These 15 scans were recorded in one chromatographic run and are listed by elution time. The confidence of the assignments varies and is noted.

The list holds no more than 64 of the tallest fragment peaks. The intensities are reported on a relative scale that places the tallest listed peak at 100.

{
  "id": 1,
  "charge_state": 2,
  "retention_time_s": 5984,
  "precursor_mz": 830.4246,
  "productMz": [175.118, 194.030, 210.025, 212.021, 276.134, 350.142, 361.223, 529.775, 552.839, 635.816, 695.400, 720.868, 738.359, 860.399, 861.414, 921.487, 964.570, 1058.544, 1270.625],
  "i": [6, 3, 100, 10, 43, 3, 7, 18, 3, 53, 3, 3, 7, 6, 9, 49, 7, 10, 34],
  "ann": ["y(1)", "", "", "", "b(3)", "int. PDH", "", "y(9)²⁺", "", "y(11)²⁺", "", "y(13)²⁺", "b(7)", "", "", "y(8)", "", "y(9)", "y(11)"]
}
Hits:
* FAGLPDHPEHALAQR with an M+1 precursor (near certain)
Calculated mass: 1657.8325 Da
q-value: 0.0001

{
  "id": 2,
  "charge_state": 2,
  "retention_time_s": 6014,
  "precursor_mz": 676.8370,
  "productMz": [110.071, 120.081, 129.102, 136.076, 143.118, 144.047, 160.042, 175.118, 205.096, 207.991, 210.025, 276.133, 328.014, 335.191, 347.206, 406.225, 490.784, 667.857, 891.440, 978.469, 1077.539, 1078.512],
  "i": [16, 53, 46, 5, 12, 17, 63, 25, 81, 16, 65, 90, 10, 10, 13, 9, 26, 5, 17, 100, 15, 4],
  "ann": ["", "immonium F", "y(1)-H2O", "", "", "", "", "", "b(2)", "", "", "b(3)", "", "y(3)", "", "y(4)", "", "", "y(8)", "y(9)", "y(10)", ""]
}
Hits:
* FGAVSDQ(deam)LQATSK (toss-up)
* FGAVSDQLQ(deam)ATSK (toss-up)
Too few site-determining ions to place the modification firmly.

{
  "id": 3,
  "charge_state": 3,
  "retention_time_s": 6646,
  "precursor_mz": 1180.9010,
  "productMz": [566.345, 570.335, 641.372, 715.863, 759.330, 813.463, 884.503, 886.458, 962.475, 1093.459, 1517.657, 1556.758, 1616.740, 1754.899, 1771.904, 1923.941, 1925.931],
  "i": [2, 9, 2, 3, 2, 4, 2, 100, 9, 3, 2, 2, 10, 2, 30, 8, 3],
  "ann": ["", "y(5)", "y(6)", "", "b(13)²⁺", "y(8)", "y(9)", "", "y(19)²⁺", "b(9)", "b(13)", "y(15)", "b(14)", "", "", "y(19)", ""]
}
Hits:
* M(ox)QTDTTRENPQAQVPQAADSNQDLAATAPGQLR with an M+1 precursor (very likely)
Calculated mass: 3538.6707 Da
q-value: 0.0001

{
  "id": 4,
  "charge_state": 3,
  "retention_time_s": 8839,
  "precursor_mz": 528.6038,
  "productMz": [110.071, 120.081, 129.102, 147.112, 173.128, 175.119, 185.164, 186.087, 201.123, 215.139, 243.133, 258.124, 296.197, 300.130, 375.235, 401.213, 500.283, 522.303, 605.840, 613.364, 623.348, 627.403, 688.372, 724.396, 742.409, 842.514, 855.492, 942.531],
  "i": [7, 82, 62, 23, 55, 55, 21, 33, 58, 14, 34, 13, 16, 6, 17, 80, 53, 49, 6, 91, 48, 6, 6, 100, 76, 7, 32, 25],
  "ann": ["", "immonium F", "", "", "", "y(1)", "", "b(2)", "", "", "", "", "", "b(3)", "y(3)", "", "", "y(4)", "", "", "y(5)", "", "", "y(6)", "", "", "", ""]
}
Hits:
* ANNFGGQGLTTFTVR with an M+1 precursor (near certain)
Calculated mass: 1581.7900 Da
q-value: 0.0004

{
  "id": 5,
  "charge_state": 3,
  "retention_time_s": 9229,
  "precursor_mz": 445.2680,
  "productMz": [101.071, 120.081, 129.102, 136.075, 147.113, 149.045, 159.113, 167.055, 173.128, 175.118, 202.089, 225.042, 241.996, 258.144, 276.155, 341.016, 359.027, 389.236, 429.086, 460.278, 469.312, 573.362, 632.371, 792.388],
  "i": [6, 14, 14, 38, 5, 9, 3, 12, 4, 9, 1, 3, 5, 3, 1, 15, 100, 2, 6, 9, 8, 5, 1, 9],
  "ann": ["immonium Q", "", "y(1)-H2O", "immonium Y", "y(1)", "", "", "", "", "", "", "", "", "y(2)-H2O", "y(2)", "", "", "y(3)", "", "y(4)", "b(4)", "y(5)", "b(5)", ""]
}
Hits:
* KNLLYQLALEK with an M+1 precursor (very likely)
* KNLLYQIALEK with an M+1 precursor (long shot)
The sequence fits with Ile and with Leu.
Calculated mass: 1331.7813 Da
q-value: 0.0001

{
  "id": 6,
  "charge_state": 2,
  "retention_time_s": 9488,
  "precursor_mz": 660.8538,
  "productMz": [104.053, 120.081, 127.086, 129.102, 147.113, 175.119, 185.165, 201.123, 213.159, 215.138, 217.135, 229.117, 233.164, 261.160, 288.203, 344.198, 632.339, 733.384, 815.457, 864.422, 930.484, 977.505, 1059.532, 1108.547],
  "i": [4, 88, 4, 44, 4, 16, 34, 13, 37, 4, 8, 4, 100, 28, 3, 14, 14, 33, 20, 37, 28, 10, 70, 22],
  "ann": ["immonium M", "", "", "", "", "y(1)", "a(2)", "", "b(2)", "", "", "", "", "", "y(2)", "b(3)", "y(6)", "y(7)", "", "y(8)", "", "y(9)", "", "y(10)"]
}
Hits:
* LVMLMTGAQ(deam)SIR (very likely)
Calculated mass: 1319.6941 Da
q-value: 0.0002

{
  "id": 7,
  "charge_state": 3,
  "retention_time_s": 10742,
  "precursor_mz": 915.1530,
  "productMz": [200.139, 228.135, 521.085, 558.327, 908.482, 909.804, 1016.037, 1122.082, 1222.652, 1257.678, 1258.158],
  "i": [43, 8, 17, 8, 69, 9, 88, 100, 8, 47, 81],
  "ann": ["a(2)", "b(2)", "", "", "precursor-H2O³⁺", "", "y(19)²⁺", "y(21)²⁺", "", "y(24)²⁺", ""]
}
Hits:
* QVASLPDPVGAIRDMSYRPSGIQVGK with an M+2 precursor (toss-up)

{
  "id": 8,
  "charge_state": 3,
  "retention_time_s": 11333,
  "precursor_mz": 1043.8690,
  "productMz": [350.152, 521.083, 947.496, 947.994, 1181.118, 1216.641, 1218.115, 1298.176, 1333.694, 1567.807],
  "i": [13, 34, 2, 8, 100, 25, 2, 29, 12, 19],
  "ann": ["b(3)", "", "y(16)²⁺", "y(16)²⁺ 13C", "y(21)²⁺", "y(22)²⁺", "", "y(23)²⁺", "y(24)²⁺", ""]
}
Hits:
* FMALAYAPGAELPQPYPRPNLQIEAQSR with an M+1 precursor (toss-up)

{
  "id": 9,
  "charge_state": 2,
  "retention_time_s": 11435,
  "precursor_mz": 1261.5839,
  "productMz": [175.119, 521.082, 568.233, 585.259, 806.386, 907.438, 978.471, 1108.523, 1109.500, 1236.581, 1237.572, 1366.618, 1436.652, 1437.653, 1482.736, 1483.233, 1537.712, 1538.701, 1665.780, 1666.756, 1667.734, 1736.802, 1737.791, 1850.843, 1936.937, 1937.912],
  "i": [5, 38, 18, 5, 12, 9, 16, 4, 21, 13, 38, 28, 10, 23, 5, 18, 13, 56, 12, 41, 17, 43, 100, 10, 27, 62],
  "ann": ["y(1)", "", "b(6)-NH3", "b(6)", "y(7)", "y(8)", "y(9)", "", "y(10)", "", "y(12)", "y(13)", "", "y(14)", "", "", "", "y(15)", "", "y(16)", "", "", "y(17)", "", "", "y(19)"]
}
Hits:
* NANDGISIAQTAEGAMATSGN(deam)IMQR (toss-up)
* NANDGISIAQTAEGAMATSGNIMQ(deam)R (toss-up)
Too few site-determining ions to place the modification firmly.

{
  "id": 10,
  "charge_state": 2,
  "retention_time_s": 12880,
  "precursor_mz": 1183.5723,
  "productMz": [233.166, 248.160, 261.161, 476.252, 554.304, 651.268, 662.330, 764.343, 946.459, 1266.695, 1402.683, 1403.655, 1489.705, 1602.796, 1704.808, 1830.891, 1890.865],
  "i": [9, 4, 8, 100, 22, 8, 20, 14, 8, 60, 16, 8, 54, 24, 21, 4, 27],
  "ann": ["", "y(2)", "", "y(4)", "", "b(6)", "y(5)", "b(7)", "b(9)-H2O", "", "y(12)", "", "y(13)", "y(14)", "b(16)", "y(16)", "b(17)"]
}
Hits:
* N(deam)GSYLDLLSSTTTHNVWPMTK (very likely)
Calculated mass: 2365.1260 Da
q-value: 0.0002

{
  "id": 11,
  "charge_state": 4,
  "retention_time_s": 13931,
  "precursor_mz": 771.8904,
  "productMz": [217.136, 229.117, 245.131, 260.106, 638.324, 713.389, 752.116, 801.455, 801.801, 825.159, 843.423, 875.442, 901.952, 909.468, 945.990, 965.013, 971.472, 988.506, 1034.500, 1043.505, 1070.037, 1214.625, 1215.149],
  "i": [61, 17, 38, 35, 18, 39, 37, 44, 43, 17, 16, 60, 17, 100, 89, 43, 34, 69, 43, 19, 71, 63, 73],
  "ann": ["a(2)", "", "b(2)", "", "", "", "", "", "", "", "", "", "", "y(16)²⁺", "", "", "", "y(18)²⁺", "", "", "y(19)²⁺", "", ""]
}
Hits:
* IMVSEAGASVYSASELAAREFPDLDVSIR with an M+1 precursor (toss-up)

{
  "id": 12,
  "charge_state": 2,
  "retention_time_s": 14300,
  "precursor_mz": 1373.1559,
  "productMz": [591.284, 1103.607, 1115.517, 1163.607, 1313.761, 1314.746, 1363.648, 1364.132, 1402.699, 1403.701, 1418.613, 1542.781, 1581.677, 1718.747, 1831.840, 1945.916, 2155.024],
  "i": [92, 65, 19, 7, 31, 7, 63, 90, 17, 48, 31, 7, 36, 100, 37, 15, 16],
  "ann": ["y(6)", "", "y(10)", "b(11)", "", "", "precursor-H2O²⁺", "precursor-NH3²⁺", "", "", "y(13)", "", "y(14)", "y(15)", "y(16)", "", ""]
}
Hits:
* ETAALGAWLIHYSTDYVFDGSGSQR with an M+1 precursor (very likely)
Calculated mass: 2743.2878 Da
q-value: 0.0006

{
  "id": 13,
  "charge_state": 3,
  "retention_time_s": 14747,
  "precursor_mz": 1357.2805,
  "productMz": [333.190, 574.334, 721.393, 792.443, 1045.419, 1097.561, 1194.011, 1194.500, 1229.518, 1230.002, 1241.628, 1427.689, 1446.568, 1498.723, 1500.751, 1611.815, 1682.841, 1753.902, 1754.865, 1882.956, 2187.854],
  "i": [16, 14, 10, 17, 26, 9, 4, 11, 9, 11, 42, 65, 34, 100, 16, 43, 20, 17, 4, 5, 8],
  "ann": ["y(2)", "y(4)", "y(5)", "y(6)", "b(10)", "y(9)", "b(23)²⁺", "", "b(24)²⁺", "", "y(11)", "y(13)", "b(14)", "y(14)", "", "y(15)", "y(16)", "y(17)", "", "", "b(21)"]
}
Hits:
* GGHDLTGYEDGTENPTDEEAVQAAIAADGSSFAAFQLWK with an M+1 precursor (likely)
* GGHDLTGYEDGTENPTDEEAVQ(deam)AAIAADGSSFAAFQLWK (long shot)
The 1 Da shift has two readings: isotope or deamidation.

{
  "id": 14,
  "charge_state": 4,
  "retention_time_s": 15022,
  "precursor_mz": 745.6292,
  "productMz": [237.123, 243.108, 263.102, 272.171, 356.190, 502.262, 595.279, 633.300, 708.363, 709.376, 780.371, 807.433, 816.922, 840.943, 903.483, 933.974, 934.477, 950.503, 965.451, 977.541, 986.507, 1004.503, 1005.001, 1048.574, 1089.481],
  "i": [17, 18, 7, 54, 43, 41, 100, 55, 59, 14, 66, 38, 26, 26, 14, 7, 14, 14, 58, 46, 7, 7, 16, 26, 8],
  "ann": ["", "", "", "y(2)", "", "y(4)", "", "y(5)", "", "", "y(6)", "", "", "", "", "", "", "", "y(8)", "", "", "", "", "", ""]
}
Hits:
* ALLDKHM(ox)GDKDLLLTWFGQFMTEPR with an M+1 precursor (very likely)
Calculated mass: 2977.4830 Da
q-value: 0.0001

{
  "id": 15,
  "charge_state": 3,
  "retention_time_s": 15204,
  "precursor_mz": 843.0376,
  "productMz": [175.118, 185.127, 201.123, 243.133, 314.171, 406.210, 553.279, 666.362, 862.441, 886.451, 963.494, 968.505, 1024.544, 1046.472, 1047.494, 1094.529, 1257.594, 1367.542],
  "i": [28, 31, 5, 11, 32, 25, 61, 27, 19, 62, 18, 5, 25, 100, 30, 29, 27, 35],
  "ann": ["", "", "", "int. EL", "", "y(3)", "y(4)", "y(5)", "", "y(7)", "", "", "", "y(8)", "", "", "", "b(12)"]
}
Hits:
* TYGEQMANELDDIC(cam)GYIFMQK with an M+1 precursor (toss-up)
* TYGEQMADELDDIC(cam)GYIFMQK (long shot)
The fragments do not clearly separate these candidates.

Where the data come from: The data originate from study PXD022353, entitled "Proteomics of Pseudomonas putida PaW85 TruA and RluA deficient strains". In terms of species, the sample is from Pseudomonas putida KT2440. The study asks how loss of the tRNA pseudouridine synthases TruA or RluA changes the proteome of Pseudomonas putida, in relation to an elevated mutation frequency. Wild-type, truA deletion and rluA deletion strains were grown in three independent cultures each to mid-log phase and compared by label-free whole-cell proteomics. The sample: strain: PaW85 (KT2440 isogenic); material: whole cells; genotype: rluA deletion; medium: M9 glucose + casamino acids; time: mid-log phase. The proteins underwent trypsin digestion. The mass spectrometer was LTQ Orbitrap XL.